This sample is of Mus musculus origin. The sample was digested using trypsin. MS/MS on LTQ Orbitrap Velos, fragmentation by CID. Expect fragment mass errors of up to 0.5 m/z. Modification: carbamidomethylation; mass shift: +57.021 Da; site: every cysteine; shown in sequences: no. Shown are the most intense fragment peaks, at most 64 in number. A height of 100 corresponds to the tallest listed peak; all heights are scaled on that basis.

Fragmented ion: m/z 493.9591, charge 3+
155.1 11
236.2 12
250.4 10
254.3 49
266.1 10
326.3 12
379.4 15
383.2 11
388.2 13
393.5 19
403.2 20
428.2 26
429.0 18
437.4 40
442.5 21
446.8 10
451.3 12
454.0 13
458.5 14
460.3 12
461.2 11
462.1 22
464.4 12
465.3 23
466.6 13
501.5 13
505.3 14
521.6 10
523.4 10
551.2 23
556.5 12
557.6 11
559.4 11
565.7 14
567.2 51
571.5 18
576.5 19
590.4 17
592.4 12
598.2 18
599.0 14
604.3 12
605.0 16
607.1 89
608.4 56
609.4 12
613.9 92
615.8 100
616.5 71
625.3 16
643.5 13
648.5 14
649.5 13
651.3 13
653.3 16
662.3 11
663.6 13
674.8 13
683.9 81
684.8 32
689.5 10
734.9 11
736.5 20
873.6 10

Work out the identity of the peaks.
155.1 -> y1; 254.3 -> y2; 383.2 -> y3; 608.4 -> y5; 873.6 -> y7; 615.8 -> y10^2; 683.9 -> y11^2; 250.4 -> b2; 379.4 -> b3; 736.5 -> b6; 613.9 -> b10^2; 663.6 -> b11^2; 460.3 -> b4-H2O; 590.4 -> b5-NH3 or y5-H2O; 609.4 -> y5+i

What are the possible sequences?
IK[Label:13C(6)15N(2)]EVEEK[Label:13C(6)15N(2)]QPEVK[Label:13C(6)15N(2)] - 0.99

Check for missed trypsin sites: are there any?
Zero.